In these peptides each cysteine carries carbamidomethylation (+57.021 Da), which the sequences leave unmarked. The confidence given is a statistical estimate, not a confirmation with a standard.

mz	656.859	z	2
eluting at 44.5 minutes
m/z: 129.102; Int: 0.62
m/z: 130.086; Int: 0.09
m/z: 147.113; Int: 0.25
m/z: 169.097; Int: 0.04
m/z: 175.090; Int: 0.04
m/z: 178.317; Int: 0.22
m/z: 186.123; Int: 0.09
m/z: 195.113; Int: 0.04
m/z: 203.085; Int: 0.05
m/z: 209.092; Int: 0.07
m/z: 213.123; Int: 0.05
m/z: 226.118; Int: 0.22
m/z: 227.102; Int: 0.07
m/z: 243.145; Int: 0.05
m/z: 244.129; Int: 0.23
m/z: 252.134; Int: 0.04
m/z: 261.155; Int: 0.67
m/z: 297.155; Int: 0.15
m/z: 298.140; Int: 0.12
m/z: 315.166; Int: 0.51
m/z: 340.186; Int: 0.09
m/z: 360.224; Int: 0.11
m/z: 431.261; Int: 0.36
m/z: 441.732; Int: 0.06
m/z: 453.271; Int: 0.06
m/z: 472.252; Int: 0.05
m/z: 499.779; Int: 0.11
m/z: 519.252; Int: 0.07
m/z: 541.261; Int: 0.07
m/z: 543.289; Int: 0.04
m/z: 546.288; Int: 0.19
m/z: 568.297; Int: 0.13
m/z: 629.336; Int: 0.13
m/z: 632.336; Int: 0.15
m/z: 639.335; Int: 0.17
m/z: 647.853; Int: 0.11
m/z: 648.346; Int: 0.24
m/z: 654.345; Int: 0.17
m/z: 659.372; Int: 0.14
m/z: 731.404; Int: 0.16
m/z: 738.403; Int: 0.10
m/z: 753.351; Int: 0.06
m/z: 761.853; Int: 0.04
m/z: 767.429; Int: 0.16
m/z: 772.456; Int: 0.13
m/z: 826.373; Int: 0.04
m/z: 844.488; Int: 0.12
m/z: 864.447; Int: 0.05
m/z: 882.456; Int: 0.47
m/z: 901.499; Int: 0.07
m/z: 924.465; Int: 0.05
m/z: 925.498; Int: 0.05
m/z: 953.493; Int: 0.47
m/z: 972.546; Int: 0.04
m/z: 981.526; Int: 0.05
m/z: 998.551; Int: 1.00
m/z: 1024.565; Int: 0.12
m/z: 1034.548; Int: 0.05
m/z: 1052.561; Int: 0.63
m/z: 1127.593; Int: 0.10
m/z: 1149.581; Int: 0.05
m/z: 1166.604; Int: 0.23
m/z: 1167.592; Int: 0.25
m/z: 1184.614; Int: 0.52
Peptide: KGEPELLDAVNK (prob. 0.99)
Modified residues: none
Bond coverage: 11 of 11
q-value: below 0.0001
Stretches of unproven order: none
Assigned peaks:
m/z 998.551: y9
m/z 261.155: y2
m/z 1052.561: b10
m/z 129.102: y1-H2O
m/z 1184.614: y11
m/z 315.166: b3
m/z 882.456: b8
m/z 953.493: b9
m/z 431.261: y4
m/z 1167.592: y11-NH3
m/z 147.113: y1
m/z 648.346: precursor-NH3^2+
m/z 1166.604: b11
m/z 244.129: y2-NH3
m/z 546.288: y5
m/z 654.345: b6
m/z 639.335: int. PELLDA
m/z 767.429: b7
m/z 297.155: b3-H2O
m/z 659.372: y6
m/z 772.456: y7
m/z 568.297: int. PELLD
m/z 298.140: b3-NH3
m/z 1024.565: a10
m/z 499.779: y9^2+
m/z 647.853: precursor-H2O^2+
m/z 360.224: y3
m/z 1127.593: y10
m/z 130.086: y1-NH3
m/z 186.123: b2
m/z 340.186: int. PEL
m/z 541.261: b5
m/z 227.102: int. EP
m/z 901.499: y8
m/z 209.092: int. EP-H2O
m/z 441.732: b8^2+
m/z 453.271: int. PELL
m/z 981.526: y9-NH3
m/z 864.447: b8-H2O
m/z 1034.548: b10-H2O
m/z 243.145: y2-H2O
m/z 1149.581: b11-NH3
m/z 925.498: a9
m/z 169.097: b2-NH3
Further peaks fit a co-eluting peptide: AQHSSIENQQLVLENTR, charge 3, m/z 656.34; its peaks: y4 519.252, y5 632.336, y6 731.404, b7 753.351, y7 844.488, y8 972.546

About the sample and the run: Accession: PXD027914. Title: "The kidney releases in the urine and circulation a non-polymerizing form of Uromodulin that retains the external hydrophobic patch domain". Experimental condition: organism: Homo sapiens; method: Orbitrap Fusion Lumos, trypsin digest, EThcD. The digesting enzyme was trypsin. Note that fragmentation was by HCD.